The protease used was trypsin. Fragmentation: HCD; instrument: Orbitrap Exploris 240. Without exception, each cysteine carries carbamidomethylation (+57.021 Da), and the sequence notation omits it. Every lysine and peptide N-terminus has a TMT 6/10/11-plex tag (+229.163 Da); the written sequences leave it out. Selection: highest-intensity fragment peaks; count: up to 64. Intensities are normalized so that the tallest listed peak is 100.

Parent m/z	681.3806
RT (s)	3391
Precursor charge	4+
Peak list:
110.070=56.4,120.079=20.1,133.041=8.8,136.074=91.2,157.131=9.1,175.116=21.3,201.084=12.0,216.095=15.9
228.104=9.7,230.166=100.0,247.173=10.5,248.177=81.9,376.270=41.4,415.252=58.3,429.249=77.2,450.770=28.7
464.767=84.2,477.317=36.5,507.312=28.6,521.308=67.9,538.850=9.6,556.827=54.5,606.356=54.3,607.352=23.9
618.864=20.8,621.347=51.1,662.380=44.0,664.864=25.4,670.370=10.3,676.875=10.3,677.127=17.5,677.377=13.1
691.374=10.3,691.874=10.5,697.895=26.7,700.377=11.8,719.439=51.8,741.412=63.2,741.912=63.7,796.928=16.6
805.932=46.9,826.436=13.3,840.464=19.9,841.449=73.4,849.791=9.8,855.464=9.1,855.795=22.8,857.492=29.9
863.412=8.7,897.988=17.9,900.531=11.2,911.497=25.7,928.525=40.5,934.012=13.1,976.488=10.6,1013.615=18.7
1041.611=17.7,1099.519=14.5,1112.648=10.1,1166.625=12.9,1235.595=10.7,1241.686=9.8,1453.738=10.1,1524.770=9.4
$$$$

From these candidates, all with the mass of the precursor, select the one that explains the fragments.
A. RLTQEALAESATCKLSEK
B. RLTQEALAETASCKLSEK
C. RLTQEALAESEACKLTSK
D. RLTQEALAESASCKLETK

RLTQEALAESASCKLETK (D). b and y ions matched: 19 for A, 15 for B, 17 for C and 24 for D.

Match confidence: 99%
Peaks accounted for: 133.041 [imm C(cam)], 201.084 [EA internal], 230.166 [cleaved tag], 376.270 [y1], 429.249 [b5^2], 464.767 [b6^2], 477.317 [y2], 521.308 [b7^2], 538.850 [y5^2], 556.827 [b8^2], 606.356 [y3], 618.864 [y6^2], 621.347 [b9^2], 662.380 [y7^2], 664.864 [b10^2], 676.875 [p-18^4], 677.127 [p-17^4], 677.377 [p-17^4 iso1], 691.374 [b11-18^2], 691.874 [b11-17^2], 697.895 [y8^2], 700.377 [b11^2], 719.439 [y4], 741.412 [y9^2], 741.912 [y9^2 iso1], 796.928 [y10-18^2], 805.932 [y10^2], 840.464 [b5-17], 841.449 [y11^2], 857.492 [b5], 897.988 [y12^2], 900.531 [a6], 911.497 [b6-17], 928.525 [b6], 1013.615 [a7], 1041.611 [b7], 1112.648 [b8], 1241.686 [b9]